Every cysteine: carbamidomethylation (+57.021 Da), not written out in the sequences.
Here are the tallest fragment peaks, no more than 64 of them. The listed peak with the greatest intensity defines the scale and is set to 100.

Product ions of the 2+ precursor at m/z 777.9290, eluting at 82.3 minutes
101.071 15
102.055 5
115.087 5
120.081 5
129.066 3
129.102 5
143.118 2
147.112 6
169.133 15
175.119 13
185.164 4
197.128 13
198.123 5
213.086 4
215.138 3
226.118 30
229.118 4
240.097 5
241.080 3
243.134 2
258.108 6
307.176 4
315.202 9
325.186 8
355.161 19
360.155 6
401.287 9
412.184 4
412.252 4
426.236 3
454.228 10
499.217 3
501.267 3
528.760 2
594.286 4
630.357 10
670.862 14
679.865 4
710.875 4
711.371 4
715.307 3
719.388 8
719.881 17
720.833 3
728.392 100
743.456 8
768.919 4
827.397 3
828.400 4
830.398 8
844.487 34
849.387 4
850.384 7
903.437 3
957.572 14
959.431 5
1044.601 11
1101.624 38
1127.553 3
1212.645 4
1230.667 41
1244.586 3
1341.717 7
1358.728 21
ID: VPQEGSITINDLIR
Certainty: almost certain
Elemental formula: C67H115N19O23
Precursor error: +1.4 ppm
Bond coverage: 10 of 13
Protein's organism: Marchantia polymorpha
Measured neutral mass: 1553.843 Da
Ion assignments: 175.119 = y1; 401.287 = y3; 630.357 = y5; 844.487 = y7; 957.572 = y8; 1044.601 = y9; 1101.624 = y10; 1230.667 = y11; 1358.728 = y12; 679.865 = y12++; 728.392 = y13++; 197.128 = b2; 325.186 = b3; 454.228 = b4; 711.371 = b7; 670.862 = y12-H2O++; 719.388 = y13-H2O++; 719.881 = y13-NH3++; 307.176 = b3-H2O; 169.133 = a2; 426.236 = a4; 768.919 = p-H2O++; 198.123 = internal-PQ-CO; 215.138 = internal-IT; 226.118 = internal-PQ; 229.118 = internal-DL; 240.097 = internal-QE-H2O; 258.108 = internal-QE; 355.161 = internal-PQE; 412.184 = internal-PQEG; 499.217 = internal-PQEGS; 101.071 = imm(Q); 102.055 = imm(E)

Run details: Organism of origin: Marchantia polymorpha. Sample details: run type: fraction series; material: thallus with rhizoids; pooled conditions: Tak-1, Tak-2, Mpfer-1, Mpmri-1; extract: strong cation exchange fractionation; fraction: SCX fraction 7. The proteins underwent trypsin digestion. MS/MS on Q Exactive Plus, fragmentation by HCD.